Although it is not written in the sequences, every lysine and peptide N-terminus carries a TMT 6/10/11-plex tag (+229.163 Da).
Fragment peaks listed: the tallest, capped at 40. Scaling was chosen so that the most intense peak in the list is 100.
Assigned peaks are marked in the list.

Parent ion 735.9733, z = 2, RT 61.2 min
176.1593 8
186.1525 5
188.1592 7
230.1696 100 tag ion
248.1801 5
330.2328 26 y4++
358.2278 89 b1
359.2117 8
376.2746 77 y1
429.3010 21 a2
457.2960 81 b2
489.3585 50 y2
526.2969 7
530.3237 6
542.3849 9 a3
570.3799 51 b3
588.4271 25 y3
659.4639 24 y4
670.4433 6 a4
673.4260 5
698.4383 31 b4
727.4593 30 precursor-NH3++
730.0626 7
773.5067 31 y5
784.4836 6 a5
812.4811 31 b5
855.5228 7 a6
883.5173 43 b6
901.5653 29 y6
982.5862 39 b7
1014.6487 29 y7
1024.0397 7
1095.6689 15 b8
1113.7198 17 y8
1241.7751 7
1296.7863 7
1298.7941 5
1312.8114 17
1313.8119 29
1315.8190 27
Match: QVIQNAVIK
Confidence: confident
Next best: n/a
Modifications: only the fixed ones; Calculated monoisotopic mass: 1469.9335 Da; Error: -1.0 ppm; Protein match: Glucosidase II subunit alpha (GCS2alpha, Q7KMM4); Position in protein: 672-680; Taxon: Drosophila melanogaster; Measured neutral mass: 1469.932 Da; Order not fixed by the main ion series: none

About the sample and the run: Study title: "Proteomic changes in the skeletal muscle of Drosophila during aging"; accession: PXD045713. In terms of species, the sample is from Drosophila melanogaster. Experimental condition: run type: fraction series; strain: w1118; material: thorax (skeletal muscle), male; mixed conditions: age 1 week and 8 weeks; fraction: 3. Digested with trypsin. These are HCD spectra acquired on Orbitrap Fusion.